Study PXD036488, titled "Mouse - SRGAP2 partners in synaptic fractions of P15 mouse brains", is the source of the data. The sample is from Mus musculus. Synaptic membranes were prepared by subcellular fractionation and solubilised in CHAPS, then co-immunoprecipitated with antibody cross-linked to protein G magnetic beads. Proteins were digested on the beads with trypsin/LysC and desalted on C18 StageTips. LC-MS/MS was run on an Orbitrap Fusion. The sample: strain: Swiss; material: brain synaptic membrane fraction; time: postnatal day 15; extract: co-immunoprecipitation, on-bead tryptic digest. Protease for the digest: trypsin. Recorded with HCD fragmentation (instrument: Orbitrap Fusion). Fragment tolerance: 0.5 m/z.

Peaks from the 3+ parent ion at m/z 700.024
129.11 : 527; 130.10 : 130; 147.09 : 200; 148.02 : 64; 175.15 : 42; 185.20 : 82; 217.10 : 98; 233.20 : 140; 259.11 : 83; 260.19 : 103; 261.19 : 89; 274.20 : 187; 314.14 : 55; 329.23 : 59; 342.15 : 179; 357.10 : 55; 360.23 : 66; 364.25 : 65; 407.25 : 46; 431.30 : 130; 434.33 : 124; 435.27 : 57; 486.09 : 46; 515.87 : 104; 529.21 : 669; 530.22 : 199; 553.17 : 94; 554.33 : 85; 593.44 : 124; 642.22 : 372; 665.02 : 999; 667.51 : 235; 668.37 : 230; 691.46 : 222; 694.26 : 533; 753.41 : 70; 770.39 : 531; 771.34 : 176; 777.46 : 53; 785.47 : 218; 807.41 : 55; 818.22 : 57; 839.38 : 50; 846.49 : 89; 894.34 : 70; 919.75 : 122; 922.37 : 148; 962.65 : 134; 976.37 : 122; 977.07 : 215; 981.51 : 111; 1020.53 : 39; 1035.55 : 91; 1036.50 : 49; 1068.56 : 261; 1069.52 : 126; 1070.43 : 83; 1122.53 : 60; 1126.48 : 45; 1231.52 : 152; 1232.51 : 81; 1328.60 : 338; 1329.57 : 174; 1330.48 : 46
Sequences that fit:
#1 RAEGDIKPYSSSDREFLK	99%
Mods: none
Molecular formula: C91H144N26O31
Backbone bonds with an ion: 12 of 17
Protein: Alpha-tubulin N-acetyltransferase 1 (Atat1, Q8K341)
Species: Mus musculus
Stretches of unproven order: R1-E3, G4-D5, D13-E15
Peak annotations: 665.02 is y11(2+) | 529.21 is b5 | 694.26 is p-H2O(3+) | 770.39 is b7 | 129.11 is a1 or y1-H2O | 642.22 is b6 | 1328.60 is y11 | 1068.56 is y9 | 785.47 is y13(2+) | 147.09 is y1 | 530.22 is b5 M+1 | 771.34 is b7 M+1 | 1329.57 is y11 M+1 | 1231.52 is y10 | 962.65 is y17-H2O(2+) | 431.30 is b12(3+) | 1069.52 is y9 M+1 | 434.33 is b8(2+) | 976.37 is b17(2+) | 919.75 is b16(2+) | 981.51 is y8 | 515.87 is b9(2+) | 260.19 is y2 | 846.49 is b15(2+) | 1232.51 is y10 M+1 | 753.41 is b7-NH3 | 894.34 is y7 | 329.23 is a3 | 807.41 is y6 | 357.10 is b3 | 839.38 is a8 | 407.25 is y3